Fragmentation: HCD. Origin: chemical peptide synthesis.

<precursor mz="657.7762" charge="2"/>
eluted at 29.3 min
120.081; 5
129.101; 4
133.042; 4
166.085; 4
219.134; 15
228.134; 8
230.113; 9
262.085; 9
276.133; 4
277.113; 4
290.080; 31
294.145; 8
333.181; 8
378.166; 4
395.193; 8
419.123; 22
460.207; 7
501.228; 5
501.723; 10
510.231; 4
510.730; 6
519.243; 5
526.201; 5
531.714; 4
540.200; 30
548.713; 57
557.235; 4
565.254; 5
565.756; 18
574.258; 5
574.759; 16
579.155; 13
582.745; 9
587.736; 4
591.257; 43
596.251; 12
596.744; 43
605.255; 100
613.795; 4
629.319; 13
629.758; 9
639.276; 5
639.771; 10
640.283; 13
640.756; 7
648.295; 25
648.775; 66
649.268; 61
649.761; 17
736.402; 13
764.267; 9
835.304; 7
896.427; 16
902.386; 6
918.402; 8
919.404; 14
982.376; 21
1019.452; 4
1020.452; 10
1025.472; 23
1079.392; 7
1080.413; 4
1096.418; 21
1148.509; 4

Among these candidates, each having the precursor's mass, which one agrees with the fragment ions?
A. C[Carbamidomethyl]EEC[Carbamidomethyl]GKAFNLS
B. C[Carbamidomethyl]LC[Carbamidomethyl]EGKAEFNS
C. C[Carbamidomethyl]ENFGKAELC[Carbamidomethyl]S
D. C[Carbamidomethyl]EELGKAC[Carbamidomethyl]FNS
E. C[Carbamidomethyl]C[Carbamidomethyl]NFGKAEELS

A; C[Carbamidomethyl]EEC[Carbamidomethyl]GKAFNLS. b and y ions matched in the spectrum: 14 for A, 1 for B, 3 for C, 5 for D and 4 for E.

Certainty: near certain, 99%
Matched peaks: b10++ 605.255 | p-H2O++ 648.775 | p-NH3++ 649.268 | b9++ 548.713 | b10-NH3++ 596.744 | b2 290.080 | b9-NH3++ 540.200 | y9 1025.472 | b3 419.123 | b8 982.376 | b9 1096.418 | y8 896.427 | y2 219.134 | y7 736.402 | b4 579.155 | b10-H2O++ 596.251 | a2 262.085 | b6 764.267 | internal NL 228.134 | y3 333.181 | b9-NH3 1079.392 | b7 835.304 | immonium F 120.081 | a1 133.042